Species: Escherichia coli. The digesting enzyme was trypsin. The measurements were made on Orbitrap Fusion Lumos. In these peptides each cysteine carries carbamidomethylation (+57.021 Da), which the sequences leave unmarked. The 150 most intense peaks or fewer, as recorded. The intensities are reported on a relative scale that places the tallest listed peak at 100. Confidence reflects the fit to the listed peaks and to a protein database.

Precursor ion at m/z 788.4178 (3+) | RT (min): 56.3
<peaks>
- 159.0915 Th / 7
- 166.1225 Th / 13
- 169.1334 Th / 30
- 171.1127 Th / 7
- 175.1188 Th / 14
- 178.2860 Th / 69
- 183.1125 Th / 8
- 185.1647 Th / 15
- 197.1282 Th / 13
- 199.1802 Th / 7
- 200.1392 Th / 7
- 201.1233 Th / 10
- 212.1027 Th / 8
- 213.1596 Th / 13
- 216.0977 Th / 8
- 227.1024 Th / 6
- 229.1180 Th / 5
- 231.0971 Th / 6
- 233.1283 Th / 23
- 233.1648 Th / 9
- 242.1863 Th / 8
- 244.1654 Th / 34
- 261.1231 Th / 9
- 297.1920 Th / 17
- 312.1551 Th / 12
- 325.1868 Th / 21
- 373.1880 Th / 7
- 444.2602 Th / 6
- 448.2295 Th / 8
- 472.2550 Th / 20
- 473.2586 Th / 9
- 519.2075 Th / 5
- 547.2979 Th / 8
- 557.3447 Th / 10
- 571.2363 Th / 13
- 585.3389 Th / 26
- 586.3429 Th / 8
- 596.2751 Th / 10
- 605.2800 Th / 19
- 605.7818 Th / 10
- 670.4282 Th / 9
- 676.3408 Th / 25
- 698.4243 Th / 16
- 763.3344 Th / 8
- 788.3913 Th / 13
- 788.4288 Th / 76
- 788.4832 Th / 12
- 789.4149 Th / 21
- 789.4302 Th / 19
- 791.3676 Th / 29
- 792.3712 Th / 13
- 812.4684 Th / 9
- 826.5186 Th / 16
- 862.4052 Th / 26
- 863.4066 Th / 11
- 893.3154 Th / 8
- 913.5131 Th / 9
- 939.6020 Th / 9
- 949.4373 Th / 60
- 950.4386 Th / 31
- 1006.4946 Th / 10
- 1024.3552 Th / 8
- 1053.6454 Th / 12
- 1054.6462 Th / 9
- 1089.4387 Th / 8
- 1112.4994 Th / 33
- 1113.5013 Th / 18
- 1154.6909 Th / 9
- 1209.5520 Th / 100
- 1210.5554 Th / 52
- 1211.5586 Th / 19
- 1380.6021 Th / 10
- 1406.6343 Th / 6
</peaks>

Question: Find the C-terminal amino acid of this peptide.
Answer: The residue is arginine (R).

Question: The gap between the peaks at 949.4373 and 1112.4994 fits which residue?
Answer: The match is tyrosine (Y): gap 163.0621, residue mass 163.0633.

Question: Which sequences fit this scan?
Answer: LKPGGIFLLNTPYSADEVWSR 0.99

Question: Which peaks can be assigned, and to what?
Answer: y10 at 1209.5520 | y8 at 949.4373 | y10 M+1 at 1210.5554 | y9 at 1112.4994 | y8 M+1 at 950.4386 | y6 at 791.3676 | internal PGGIFL at 585.3389 | y7 at 862.4052 | y5 at 676.3408 | internal PY-CO at 233.1283 | internal PGGI at 325.1868 | internal PGGIF at 472.2550 | y10 M+2 at 1211.5586 | y10++ at 605.2800 | y9 M+1 at 1113.5013 | b8 at 826.5186 | y1 at 175.1188 | y6 M+1 at 792.3712 | b10 at 1053.6454 | y7 M+1 at 863.4066 | y10-H2O++ at 596.2751 | internal EV-CO at 201.1233 | y10++ M+1 at 605.7818 | b11 at 1154.6909 | b9 at 939.6020 | internal PY at 261.1231 | b10 M+1 at 1054.6462 | internal PGGIF M+1 at 473.2586 | internal PGG at 212.1027 | b2 at 242.1863 | internal PGGIFL M+1 at 586.3429 | y4 at 547.2979 | y3 at 448.2295 | internal NT at 216.0977 | internal GI at 171.1127 | internal VWS at 373.1880 | immonium W at 159.0915 | y12-H2O at 1406.6343 | internal EV at 229.1180

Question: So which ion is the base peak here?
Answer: m/z: 1209.5520 | Ion: y10 | Description: the last 10 residues (PYSADEVWSR), charge 1+

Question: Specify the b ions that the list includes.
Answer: b2, b8, b9, b10 and b11.